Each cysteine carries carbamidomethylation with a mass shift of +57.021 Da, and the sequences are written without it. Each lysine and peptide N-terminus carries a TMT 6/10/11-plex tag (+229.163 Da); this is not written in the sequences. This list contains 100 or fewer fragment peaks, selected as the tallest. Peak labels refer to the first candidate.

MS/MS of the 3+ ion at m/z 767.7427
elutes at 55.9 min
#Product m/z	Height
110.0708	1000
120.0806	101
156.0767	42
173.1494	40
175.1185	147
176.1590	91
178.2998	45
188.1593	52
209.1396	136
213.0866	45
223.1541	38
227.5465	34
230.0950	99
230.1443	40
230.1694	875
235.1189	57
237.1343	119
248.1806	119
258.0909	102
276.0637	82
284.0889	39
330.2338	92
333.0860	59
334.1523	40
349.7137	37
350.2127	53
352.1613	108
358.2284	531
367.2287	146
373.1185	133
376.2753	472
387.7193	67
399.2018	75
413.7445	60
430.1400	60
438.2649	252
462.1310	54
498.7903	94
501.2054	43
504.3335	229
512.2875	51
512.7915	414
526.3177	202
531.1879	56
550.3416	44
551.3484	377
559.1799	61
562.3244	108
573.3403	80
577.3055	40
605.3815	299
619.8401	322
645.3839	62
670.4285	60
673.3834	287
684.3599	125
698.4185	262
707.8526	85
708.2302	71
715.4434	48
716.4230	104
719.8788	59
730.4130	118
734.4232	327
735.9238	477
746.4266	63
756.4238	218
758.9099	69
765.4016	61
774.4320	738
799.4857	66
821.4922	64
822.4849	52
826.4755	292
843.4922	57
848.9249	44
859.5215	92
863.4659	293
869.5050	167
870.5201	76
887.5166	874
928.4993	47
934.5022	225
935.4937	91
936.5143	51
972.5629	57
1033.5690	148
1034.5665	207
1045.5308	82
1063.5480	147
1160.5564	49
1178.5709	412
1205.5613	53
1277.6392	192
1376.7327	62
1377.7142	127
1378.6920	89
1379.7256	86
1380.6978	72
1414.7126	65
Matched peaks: 376.2753 (y1) | 504.3335 (y2) | 605.3815 (y3) | 734.4232 (y4) | 863.4659 (y5) | 934.5022 (y6) | 1063.5480 (y7) | 1178.5709 (y8) | 1277.6392 (y9) | 707.8526 (y10^2) | 358.2284 (b1) | 526.3177 (b3) | 673.3834 (b4) | 774.4320 (b5) | 887.5166 (b6) | 512.7915 (b7^2) | 562.3244 (b8^2) | 619.8401 (b9^2) | 684.3599 (b10^2) | 719.8788 (b11^2) | 848.9249 (b13^2) | 1045.5308 (y7-H2O) | 1160.5564 (y8-H2O) | 756.4238 (b5-H2O) | 869.5050 (b6-H2O) | 330.2338 (a1) | 859.5215 (a6) | 209.1396 (HV-CO internal) | 237.1343 (HV internal) | 352.1613 (HVD internal) | 110.0708 (immonium H) | 120.0806 (immonium F) | 230.1694 (whole tag)
Match: QPAFTIHVDEAEETQK - 0.99
Formula: C96[13C]8H163N23[15N]2O33
Mass error: +0.4 ppm
Matched intensity: 61%
Backbone bonds with an ion: 14 of 15
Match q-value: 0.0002
Protein match: Cyclin-A2 (Ccna2, P51943)
Position in protein: 88-103
Taxon: Mus musculus

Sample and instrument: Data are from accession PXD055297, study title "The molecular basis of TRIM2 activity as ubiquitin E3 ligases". Species listed for the study: Homo sapiens and Mus musculus. Sample conditions: method: TMT isobaric labelling, high pH reversed-phase fractionation, nanoLC-MS/MS DDA; fraction: fraction 10. Digestion of the proteins employed trypsin. Fragmentation technique: HCD.